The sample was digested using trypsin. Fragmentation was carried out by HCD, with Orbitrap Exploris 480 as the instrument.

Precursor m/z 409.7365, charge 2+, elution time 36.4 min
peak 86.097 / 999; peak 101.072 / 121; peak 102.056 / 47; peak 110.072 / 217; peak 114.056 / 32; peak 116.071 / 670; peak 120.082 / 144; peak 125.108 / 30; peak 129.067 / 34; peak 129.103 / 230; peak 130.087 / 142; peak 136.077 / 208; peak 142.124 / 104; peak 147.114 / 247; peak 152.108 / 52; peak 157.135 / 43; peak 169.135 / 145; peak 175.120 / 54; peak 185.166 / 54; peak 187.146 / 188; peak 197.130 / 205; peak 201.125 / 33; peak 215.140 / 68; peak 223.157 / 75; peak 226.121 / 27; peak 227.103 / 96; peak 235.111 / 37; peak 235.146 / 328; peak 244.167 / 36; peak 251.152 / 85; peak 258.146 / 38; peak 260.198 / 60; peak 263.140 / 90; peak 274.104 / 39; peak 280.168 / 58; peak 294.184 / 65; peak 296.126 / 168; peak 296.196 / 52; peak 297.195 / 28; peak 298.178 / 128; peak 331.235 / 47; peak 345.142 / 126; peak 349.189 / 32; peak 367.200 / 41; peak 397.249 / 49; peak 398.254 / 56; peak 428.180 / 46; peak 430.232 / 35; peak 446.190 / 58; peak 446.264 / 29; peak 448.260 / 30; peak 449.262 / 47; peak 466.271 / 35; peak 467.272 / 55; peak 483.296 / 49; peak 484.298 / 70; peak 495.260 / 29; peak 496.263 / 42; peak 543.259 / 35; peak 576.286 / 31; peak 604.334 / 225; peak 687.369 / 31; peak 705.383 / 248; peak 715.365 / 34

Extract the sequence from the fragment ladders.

The precursor ion (m/z 409.7365, charge 2+) has a neutral mass of 817.458 Da.

The y series is read from the C-terminus and starts from water plus a proton (19.018):
y1 147.114: +128.096 = K
y2 260.198: +113.084 = L/I
y3 331.235: +71.037 = A
y4 446.264: +115.029 = D
y6 604.334: +158.070 = possibly A + S, or G + T (order not shown)
y7 705.383: +101.049 = T
Going from the last y ion to the whole peptide (MH+): 113.08 = L/I

From these steps alone: LT(158.070 Da)DALK. L is written for L/I.

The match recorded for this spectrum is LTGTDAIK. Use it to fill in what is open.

GT weighs 158.069, for the gap of 158.070.
Total: 817.455 Da calculated, 817.458 Da from the precursor.

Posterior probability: 99%
Ion assignments: 147.114 [y1], 260.198 [y2], 331.235 [y3], 446.264 [y4], 604.334 [y6], 705.383 [y7], 215.140 [b2], 129.103 [y1-H2O], 130.087 [y1-NH3], 687.369 [y7-H2O], 197.130 [b2-H2O], 187.146 [a2], 244.167 [a3], 274.104 [internal GTD], 345.142 [internal GTDA], 86.097 [imm(L/I)]